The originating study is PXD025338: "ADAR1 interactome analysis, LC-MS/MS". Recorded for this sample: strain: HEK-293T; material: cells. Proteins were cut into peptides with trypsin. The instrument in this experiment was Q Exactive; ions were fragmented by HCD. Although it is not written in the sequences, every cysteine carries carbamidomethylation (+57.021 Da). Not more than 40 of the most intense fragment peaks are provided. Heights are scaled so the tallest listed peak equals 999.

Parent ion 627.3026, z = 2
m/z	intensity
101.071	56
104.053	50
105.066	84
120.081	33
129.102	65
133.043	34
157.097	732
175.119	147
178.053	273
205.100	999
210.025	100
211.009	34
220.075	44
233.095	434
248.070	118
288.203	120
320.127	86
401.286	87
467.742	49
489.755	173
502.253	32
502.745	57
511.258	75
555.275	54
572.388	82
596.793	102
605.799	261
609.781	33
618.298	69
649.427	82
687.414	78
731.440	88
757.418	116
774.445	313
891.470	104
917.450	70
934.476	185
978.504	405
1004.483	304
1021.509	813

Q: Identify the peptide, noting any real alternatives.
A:
1. TMSCSDK[+43.0058]ILR (90%)

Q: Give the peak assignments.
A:
205.100: a2
1021.509: y8
233.095: b2
774.445: y6
1004.483: y8-NH3
934.476: y7
175.119: y1
288.203: y2
248.070: internal-SC
757.418: y6-NH3
401.286: y3
320.127: b3
572.388: y4
687.414: y5
511.258: y8^2+
917.450: y7-NH3
618.298: parent-H2O^2+
502.745: y8-NH3^2+
104.053: imm(M)
467.742: y7^2+
220.075: internal-SC-CO
133.043: imm(C(cam))
502.253: y8-H2O^2+

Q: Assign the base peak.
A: That's a2 at m/z 205.100, in other words the first 2 residues (TM), charge 1+, minus CO.

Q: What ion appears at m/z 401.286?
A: m/z 401.286: y3, the last 3 residues (ILR), charge 1+.

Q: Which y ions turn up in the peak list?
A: y1, y2, y3, y4, y5, y6, y7 and y8.

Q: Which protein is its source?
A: Double-stranded RNA-specific adenosine deaminase (ADAR, P55265), residues 1033 to 1042.